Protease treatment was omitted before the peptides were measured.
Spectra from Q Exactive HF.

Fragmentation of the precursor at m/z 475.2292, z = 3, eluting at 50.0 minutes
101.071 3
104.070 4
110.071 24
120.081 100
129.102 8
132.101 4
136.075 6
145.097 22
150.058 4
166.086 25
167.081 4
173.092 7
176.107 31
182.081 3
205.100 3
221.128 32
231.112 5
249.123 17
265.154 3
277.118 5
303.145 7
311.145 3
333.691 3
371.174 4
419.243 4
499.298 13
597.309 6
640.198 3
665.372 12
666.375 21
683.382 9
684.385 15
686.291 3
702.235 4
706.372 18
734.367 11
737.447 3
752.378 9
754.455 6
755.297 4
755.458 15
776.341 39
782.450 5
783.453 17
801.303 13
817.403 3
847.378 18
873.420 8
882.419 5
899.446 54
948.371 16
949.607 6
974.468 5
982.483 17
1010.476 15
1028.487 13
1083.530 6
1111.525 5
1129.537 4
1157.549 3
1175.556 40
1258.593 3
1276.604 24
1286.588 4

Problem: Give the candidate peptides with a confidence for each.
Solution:
1. FTFEPRGQTGHF - 0.99

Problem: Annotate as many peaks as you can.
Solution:
| m/z | ion |
|---|---|
| 101.071 | imm. Q |
| 110.071 | imm. H |
| 120.081 | imm. F |
| 166.086 | y1 |
| 221.128 | a2 |
| 231.112 | y4^2 |
| 249.123 | b2 |
| 277.118 | int. FE |
| 303.145 | y2 |
| 597.309 | int. PRGQTG |
| 817.403 | b7-18 |
| 882.419 | y8-17 |
| 899.446 | y8 |
| 1010.476 | y9-18 |
| 1028.487 | y9 |
| 1157.549 | y10-18 |
| 1175.556 | y10 |
| 1258.593 | b11 |
| 1276.604 | y11 |

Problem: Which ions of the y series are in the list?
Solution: y1, y2, y4, y8, y9, y10 and y11.

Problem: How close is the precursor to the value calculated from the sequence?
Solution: Referenced to the computed m/z of 475.2300, the error is -1.6 ppm.